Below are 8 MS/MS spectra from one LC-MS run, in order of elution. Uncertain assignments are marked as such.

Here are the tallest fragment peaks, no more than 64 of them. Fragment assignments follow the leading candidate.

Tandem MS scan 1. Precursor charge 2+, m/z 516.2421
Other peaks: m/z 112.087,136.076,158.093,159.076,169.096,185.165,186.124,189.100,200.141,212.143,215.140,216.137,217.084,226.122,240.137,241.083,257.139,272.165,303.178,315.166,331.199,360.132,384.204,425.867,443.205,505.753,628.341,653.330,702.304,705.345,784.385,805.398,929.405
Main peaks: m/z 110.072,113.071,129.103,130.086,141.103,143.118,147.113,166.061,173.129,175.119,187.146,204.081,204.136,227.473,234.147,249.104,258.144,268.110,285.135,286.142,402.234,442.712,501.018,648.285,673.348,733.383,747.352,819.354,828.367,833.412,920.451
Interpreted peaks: 147.113 is y(1) +K, 204.136 is y(2) +G, 648.285 is y(5) +EE(+57.02)E, 747.352 is y(6) +V, 442.712 is y(7)^2 +H, 285.135 is b(2) +FH, 384.204 is b(3) +V, 828.367 is b(6) +EE(+57.02)E, 129.103 is y(1)-H2O, 130.086 is y(1)-NH3, 186.124 is y(2)-H2O, 315.166 is y(3)-H2O, 257.139 is a(2), 110.072 is imm H
ID: FHVEE(+57.02)EGK (very weak, 35%); alternatively FHVE(+57.02)EEGK (very weak, 35%)
Neutral mass: 1030.470 Da

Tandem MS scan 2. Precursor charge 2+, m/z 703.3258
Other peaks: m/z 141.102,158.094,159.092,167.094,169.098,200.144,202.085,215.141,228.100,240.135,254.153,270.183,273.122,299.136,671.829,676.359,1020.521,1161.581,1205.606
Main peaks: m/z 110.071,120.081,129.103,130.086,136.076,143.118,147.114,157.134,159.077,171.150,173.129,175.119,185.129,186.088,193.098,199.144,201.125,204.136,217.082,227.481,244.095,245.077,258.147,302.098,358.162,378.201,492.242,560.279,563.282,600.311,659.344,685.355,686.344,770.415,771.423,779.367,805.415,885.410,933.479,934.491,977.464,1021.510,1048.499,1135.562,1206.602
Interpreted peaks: 147.114 is y(1) +K, 204.136 is y(2) +G, 378.201 is y(4) +SS, 492.242 is y(5) +N, 563.282 is y(6) +A, 676.359 is y(7) +I, 805.415 is y(8) +E, 977.464 is y(9) +D(+57.02), 1048.499 is y(10) +A, 1161.581 is y(11) +L, 245.077 is b(2) +DE, 358.162 is b(3) +L, 129.103 is y(1)-H2O, 130.086 is y(1)-NH3, 659.344 is y(7)-NH3, 217.082 is a(2), 273.122 is int ANS
ID: DELAD(+57.02)EIANSSGK (moderate, 70%)
Neutral mass: 1404.637 Da

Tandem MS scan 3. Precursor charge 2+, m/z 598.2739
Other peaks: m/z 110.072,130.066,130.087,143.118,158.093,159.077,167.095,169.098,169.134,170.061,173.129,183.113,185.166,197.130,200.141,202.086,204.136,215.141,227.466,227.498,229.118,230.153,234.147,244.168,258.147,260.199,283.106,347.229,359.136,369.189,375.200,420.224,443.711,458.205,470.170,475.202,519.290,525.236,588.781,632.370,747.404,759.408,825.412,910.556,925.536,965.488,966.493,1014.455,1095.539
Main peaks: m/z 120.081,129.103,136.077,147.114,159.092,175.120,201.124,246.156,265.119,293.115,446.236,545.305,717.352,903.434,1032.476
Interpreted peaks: 175.120 is y(1) +R, 246.156 is y(2) +A, 375.200 is y(3) +E, 446.236 is y(4) +A, 545.305 is y(5) +V, 717.352 is y(6) +D(+57.02), 903.434 is y(7) +W, 1032.476 is y(8) +E, 293.115 is b(2) +YE, 158.093 is y(1)-NH3, 443.711 is y(7)-NH3^2, 265.119 is a(2), 359.136 is int WD(+57.02), 458.205 is int WD(+57.02)V, 136.077 is imm Y, 159.092 is imm W
ID: YEWD(+57.02)VAEAR (strong, 90%)
Formula: C53H74N14O18 | Calculated mass: 1194.5306 Da | Matched intensity: 53% | Protein match: Elongation factor 2 (EEF2, P13639) | Residues: 639-647 | Neutral mass: 1194.533 Da | Order taken from the database: none

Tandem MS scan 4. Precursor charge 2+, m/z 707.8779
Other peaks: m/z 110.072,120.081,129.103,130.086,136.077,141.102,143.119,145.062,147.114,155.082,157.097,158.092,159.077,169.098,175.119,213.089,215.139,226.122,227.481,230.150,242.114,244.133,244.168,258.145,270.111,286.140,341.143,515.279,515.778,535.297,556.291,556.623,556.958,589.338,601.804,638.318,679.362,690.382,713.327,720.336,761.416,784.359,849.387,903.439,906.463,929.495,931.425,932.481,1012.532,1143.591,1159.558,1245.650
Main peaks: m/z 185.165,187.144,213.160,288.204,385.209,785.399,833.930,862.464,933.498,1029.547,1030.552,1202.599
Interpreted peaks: 175.119 is y(1) +R, 288.204 is y(2) +L, 589.338 is y(5) +SVD, 690.382 is y(6) +T, 761.416 is y(7) +A, 862.464 is y(8) +T, 933.498 is y(9) +A, 1030.552 is y(10) +P, 515.778 is y(10)^2, 1202.599 is y(11) +D(+57.02), 601.804 is y(11)^2, 213.160 is b(2) +VI, 385.209 is b(3) +D(+57.02), 1012.532 is b(10), 158.092 is y(1)-NH3, 185.165 is a(2), 141.102 is int PA-CO, 169.098 is int PA, 242.114 is int D(+57.02)P-CO, 258.145 is int ID(+57.02)-CO, 270.111 is int D(+57.02)P, 286.140 is int ID(+57.02), 341.143 is int D(+57.02)PA
ID: VID(+57.02)PATATSVDLR (strong, 90%)
Formula: C60H103N17O22 | Calculated mass: 1413.7464 Da | Matched intensity: 51% | Protein match: T-complex protein 1 subunit delta (CCT4, P50991) | Residues: 194-206 | Neutral mass: 1413.741 Da | Order taken from the database: V1-I2, S9-V10

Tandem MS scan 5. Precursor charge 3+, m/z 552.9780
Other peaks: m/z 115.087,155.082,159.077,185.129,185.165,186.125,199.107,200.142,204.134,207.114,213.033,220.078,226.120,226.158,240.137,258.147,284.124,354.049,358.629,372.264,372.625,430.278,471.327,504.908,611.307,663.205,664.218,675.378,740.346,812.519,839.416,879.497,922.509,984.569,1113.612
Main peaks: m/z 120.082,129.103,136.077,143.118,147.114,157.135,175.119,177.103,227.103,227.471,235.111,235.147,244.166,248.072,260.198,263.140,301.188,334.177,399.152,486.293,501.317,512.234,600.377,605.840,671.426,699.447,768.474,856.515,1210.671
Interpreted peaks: 147.114 is y(1) +K, 244.166 is y(2) +P, 372.264 is y(3) +K, 471.327 is y(4) +V, 600.377 is y(5) +E, 699.447 is y(6) +V, 812.519 is y(7) +L, 984.569 is y(8) +D(+57.02), 1113.612 is y(9) +E, 1210.671 is y(10) +P, 605.840 is y(10)^2, 263.140 is b(2) +VY, 334.177 is b(3) +A, 129.103 is y(1)-H2O, 235.147 is a(2), 399.152 is int PED(+57.02), 512.234 is int LPED(+57.02), 611.307 is int PED(+57.02)LV, 740.346 is int PED(+57.02)LVE, 136.077 is imm Y
ID: VYALPED(+57.02)LVEVKPK (moderate, 70%)
Neutral mass: 1655.912 Da

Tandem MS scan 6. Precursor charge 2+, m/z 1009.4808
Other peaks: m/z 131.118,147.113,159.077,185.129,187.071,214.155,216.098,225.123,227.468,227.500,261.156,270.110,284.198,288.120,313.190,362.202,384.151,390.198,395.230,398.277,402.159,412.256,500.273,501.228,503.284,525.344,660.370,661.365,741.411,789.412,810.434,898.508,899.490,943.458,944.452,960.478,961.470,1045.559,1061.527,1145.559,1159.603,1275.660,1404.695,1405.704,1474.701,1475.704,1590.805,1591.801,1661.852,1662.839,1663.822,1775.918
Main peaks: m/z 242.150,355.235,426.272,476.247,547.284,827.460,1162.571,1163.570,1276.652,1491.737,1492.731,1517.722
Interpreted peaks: 147.113 is y(1) +K, 261.156 is y(2) +N, 390.198 is y(3) +E, 503.284 is y(4) +L, 827.460 is y(7) +PNI, 898.508 is y(8) +A, 1045.559 is y(9) +F, 1159.603 is y(11) +GG, 1517.722 is y(14) +GD(+57.02)E, 187.071 is b(2) +DA, 288.120 is b(3) +T, 402.159 is b(4) +N, 501.228 is b(5) +V, 810.434 is y(7)-NH3, 943.458 is y(18)-NH3^2, 270.110 is b(3)-H2O, 384.151 is b(4)-H2O, 159.077 is a(2)
ID: DATNVGD(+57.02)EGGFAPNILENK (weak, 45%); alternatively DATNVGDE(+57.02)GGFAPNILENK (very weak, 25%)
Neutral mass: 2016.947 Da

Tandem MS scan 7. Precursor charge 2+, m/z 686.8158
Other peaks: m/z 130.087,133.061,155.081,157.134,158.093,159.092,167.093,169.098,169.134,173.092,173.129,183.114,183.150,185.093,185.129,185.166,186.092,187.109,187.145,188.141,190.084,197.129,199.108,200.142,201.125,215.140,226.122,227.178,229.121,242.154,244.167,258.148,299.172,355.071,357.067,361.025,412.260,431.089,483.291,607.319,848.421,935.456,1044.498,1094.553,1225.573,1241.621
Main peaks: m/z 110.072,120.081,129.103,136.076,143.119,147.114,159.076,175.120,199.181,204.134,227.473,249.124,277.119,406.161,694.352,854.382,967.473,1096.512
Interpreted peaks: 175.120 is y(1) +R, 607.319 is y(4) +D(+57.02)LF, 694.352 is y(5) +S, 854.382 is y(6) +C(+57.02), 967.473 is y(7) +L, 1096.512 is y(8) +E, 277.119 is b(2) +FE, 406.161 is b(3) +E, 158.093 is y(1)-NH3, 249.124 is a(2), 120.081 is imm F
ID: FEELC(+57.02)SD(+57.02)LFR (moderate, 70%)
Neutral mass: 1371.617 Da

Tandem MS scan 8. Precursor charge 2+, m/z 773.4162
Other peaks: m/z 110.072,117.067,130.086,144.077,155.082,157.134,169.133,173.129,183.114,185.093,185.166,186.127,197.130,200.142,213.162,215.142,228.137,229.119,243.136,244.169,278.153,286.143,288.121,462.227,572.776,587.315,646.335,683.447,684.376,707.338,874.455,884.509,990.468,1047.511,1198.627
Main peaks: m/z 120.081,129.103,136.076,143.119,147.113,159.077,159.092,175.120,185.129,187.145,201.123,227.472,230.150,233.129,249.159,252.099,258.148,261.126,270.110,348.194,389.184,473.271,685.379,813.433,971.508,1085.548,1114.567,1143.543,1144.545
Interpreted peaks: 147.113 is y(1) +K, 462.227 is y(3) +E(+57.02)E, 646.335 is y(5) +AL, 874.455 is y(7) +DL, 1085.548 is y(9) +NP, 1198.627 is y(10) +I, 185.129 is b(2) +LA, 348.194 is b(3) +Y, 971.508 is b(9), 129.103 is y(1)-H2O, 130.086 is y(1)-NH3, 258.148 is y(2)-H2O, 157.134 is a(2), 136.076 is imm Y
ID: LAYINPDLALE(+57.02)EK (moderate, 65%); alternatively LAYINPDLALEE(+57.02)K (very weak, 5%)
Neutral mass: 1544.818 Da

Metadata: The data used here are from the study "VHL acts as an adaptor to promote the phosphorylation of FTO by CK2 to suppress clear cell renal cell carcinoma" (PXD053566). The sample derives from Homo sapiens. Peptides separated by nano-LC and analysed on a Q Exactive HF-X with nanospray ESI; full scan m/z 350-1500 at 60000 resolution, top-40 HCD MS/MS at 15000 resolution, NCE 27%. Digestion protease: trypsin. Fragmentation method: HCD.